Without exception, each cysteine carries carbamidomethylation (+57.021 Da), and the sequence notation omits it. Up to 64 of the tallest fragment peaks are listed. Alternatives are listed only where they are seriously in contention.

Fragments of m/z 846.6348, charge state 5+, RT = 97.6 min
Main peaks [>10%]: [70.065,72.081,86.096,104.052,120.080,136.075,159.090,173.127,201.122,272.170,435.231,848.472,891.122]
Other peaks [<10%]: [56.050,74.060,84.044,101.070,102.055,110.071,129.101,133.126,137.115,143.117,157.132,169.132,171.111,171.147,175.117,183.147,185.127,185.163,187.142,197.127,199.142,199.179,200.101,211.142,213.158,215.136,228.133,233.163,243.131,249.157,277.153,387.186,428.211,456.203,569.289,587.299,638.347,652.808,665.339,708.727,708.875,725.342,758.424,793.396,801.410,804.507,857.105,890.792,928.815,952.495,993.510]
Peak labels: y1 2+ +K (74.060) | y6 (804.507) | y22 3+ (857.105) | y23 3+ +T (890.792) | b2 +VV (199.142) | b4 +DN (428.211) | b6 +PI (638.347) | b7 +Y (801.410) | y1-H2O (129.101) | a2 (171.147) | int. AL-CO (157.132) | int. LS-CO (173.127) | int. PI-CO (183.147) | int. AL (185.127) | int. VL-CO (185.163) | int. LT-CO (187.142) | int. LT-H2O (197.127) | int. GAA (200.101) | int. LS (201.122) | int. PI (211.142) | int. VL (213.158) | int. LT (215.136) | int. NI (228.133) | int. EL (243.131) | int. IY-CO (249.157) | int. IY (277.153) | imm. P (70.065) | imm. V (72.081) | imm. E-H2O (84.044) | imm. L/I (86.096) | imm. Q (101.070) | imm. E (102.055) | imm. M (104.052) | imm. H (110.071) | imm. Y (136.075) | y23 3+ M+1 (891.122)
Match: VVDNPIYLSDMGAALTGAESHELQDVLEETNIPKRLYK
Estimated confidence: possible
Other candidates: none
Precursor neutral mass: 4228.138 Da

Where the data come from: Sample: Homo sapiens. SILAC-labelled U2OS cells treated with proteasome inhibitor or control; subcellular fractionation (cytosol, nucleus, membrane, cytoskeleton, total lysate); protein/peptide fractionation; trypsin digestion; LC-MS/MS on Q Exactive. Conditions of this sample: strain: U2OS; material: cells; method: SILAC labelling, Q Exactive. Proteolysis: trypsin. The data were collected using HCD fragmentation.